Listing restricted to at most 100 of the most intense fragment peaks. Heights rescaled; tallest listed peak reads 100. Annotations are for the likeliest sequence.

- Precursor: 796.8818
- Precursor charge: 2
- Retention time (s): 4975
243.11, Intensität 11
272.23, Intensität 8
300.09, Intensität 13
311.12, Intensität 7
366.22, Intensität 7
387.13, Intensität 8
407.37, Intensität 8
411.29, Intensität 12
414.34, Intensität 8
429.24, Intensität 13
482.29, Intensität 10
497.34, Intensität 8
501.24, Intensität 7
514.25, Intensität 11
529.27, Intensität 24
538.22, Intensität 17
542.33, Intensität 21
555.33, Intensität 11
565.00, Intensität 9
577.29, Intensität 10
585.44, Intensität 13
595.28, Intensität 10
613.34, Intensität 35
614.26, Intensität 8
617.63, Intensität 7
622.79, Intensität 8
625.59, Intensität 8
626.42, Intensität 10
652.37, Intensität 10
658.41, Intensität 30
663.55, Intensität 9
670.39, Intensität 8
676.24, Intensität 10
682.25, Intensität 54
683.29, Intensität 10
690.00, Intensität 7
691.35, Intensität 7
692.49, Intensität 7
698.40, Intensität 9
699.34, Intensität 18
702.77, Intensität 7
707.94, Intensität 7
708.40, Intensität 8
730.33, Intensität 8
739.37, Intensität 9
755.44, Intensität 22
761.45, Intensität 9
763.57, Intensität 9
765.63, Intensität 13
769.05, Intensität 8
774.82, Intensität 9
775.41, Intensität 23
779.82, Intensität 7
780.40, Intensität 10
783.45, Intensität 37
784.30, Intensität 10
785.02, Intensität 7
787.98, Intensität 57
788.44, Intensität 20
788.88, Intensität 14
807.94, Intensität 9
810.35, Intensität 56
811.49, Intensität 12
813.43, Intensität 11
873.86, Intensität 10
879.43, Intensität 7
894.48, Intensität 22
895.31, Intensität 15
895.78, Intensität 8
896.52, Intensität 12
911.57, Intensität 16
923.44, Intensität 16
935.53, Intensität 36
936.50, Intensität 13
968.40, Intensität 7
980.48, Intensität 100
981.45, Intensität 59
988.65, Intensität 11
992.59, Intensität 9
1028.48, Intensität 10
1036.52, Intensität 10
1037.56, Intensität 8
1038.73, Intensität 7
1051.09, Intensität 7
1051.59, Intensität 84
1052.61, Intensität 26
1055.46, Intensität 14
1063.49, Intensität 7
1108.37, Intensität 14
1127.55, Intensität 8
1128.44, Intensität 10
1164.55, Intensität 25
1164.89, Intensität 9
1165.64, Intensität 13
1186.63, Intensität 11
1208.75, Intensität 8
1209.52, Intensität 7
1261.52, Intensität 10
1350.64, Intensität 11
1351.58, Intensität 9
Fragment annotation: y3 +MEK 407.37, y4 +M 538.22, y6 +GS 682.25, y7 +Q 810.35, y8 +I 923.44, y9 +G 980.48, y10 +A 1051.59, y11 +L 1164.55, y13 +GE 1350.64, b2 +LE 243.11, b3 +G 300.09, b4 +E 429.24, b5 +L 542.33, b6 +A 613.34, b7 +G 670.39, b8 +I 783.45, b9 +Q 911.57, b10 +G 968.40, b11 +S 1055.46, b12 +M 1186.63, b4-H2O 411.29, b6-H2O 595.28, b7-H2O 652.37, b9-NH3 894.48, a3 272.23, a5 514.25, a6 585.44, a8 755.44, prec-H2O++ 787.98, b6 iso1 614.26, y6 iso1 683.29, b8 iso1 784.30, y7 iso1 811.49, b9-NH3 iso1 895.31, y9 iso1 981.45, y10 iso1 1052.61, y13 iso1 1351.58
Hits: {"LEGELAGIQGSMMEK": 0.99}
Elemental formula: C66H113N17O24S2
Theoretical neutral mass: 1591.7586 Da
Precursor mass error: -6.0 ppm
Share of listed intensity explained: 57%
Source protein: NAD(P)-binding domain-containing protein (AB1Y20_014937, A0AB34JZ81)
Residues: 105-119
Observed mass: 1591.749 Da
Order not shown by the fragments: L1-E2, M13-K15

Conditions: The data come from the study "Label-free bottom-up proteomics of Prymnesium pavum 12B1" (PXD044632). Material from Prymnesium parvum was analysed. The protein sample was treated with trypsin for digestion. Setup: Orbitrap Fusion, CID. Fragment m/z values are accurate only to about 0.5.